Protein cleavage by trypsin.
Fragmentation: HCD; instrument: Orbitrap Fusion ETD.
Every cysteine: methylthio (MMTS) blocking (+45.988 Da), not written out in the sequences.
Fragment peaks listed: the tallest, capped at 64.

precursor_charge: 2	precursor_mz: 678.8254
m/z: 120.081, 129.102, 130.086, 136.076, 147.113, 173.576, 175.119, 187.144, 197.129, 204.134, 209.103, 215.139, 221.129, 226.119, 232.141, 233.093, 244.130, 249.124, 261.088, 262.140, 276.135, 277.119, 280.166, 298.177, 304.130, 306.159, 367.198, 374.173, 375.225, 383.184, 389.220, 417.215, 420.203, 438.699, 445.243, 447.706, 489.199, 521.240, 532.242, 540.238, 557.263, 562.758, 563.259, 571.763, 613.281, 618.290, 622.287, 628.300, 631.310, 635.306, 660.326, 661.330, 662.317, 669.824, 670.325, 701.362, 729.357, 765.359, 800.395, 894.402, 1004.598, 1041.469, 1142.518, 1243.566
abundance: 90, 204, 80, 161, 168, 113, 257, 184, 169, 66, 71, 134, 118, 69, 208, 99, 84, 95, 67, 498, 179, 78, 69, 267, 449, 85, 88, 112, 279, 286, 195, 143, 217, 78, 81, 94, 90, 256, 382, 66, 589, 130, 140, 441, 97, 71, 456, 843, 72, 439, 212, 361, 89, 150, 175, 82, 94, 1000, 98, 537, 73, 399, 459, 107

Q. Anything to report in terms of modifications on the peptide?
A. None to report.

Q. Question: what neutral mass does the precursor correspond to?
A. 1355.636 Da = 2 × (m/z − 1.00728).

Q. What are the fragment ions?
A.
175.119,y1 +R
306.159,y2 +M
420.203,y3 +N
557.263,y4 +H
628.300,y5 +A
765.359,y6 +H
383.184,y6^2
894.402,y7 +E
447.706,y7^2
1041.469,y8 +F
521.240,y8^2
1142.518,y9 +T
571.763,y9^2
1243.566,y10 +T
622.287,y10^2
215.139,b2 +IT
729.357,b6
800.395,b7 +A
540.238,y4-NH3
438.699,y7-H2O^2
562.758,y9-H2O^2
613.281,y10-H2O^2
197.129,b2-H2O
298.177,b3-H2O
445.243,b4-H2O
187.144,a2
701.362,a6
669.824,parent-H2O^2
209.103,internal-HA
221.129,internal-TF-CO
249.124,internal-TF
277.119,internal-FE
120.081,imm F
563.259,y9-H2O^2 iso1
670.325,parent-H2O^2 iso1

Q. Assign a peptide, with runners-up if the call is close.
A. ITTFEHAHNMR (99%)